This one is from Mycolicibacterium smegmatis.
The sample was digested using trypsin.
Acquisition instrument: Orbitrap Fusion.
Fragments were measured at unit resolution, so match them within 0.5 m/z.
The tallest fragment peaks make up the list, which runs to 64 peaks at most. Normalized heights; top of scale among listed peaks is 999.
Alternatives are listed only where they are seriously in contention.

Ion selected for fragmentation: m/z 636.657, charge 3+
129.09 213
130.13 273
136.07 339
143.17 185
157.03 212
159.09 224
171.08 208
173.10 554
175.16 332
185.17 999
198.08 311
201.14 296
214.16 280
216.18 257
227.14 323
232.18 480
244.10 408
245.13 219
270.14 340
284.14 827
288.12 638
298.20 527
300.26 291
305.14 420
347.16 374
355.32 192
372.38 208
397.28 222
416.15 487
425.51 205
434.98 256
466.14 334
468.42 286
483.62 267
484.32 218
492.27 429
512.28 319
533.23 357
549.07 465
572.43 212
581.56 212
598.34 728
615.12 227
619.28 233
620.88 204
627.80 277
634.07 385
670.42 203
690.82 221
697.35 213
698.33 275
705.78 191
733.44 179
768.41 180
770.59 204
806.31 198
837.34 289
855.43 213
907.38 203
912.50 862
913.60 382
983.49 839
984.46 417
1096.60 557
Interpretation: DGDQILAVIAGSAVNHDGR
Probability: 99%
Calculated mass: 1906.9497 Da; Intensity explained: 49%; Cleavages seen: 16 of 18; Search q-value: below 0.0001; Neutral mass: 1906.949 Da
Assignments:
129.09 213 unknown
130.13 273 unknown
136.07 339 unknown
143.17 185 unknown
157.03 212 unknown
159.09 224 unknown
171.08 208 unknown
173.10 554 b2
175.16 332 y1
185.17 999 unknown
198.08 311 unknown
201.14 296 unknown
214.16 280 y2-H2O
216.18 257 unknown
227.14 323 unknown
232.18 480 y2
244.10 408 unknown
245.13 219 unknown
270.14 340 b3-H2O
284.14 827 unknown
288.12 638 b3
298.20 527 unknown
300.26 291 unknown
305.14 420 y9+++
347.16 374 y3
355.32 192 unknown
372.38 208 unknown
397.28 222 unknown
416.15 487 b4
425.51 205 unknown
434.98 256 unknown
466.14 334 unknown
468.42 286 unknown
483.62 267 unknown
484.32 218 y4
492.27 429 y10++
512.28 319 b5-NH3
533.23 357 unknown
549.07 465 y11++
572.43 212 unknown
581.56 212 unknown
598.34 728 y5
615.12 227 unknown
619.28 233 unknown
620.88 204 unknown
627.80 277 unknown
634.07 385 y13++
670.42 203 unknown
690.82 221 y14++
697.35 213 y6
698.33 275 unknown
705.78 191 unknown
733.44 179 unknown
768.41 180 y7
770.59 204 unknown
806.31 198 unknown
837.34 289 y8-H2O
855.43 213 y8
907.38 203 unknown
912.50 862 y9
913.60 382 y9 13C
983.49 839 y10
984.46 417 y10 13C
1096.60 557 y11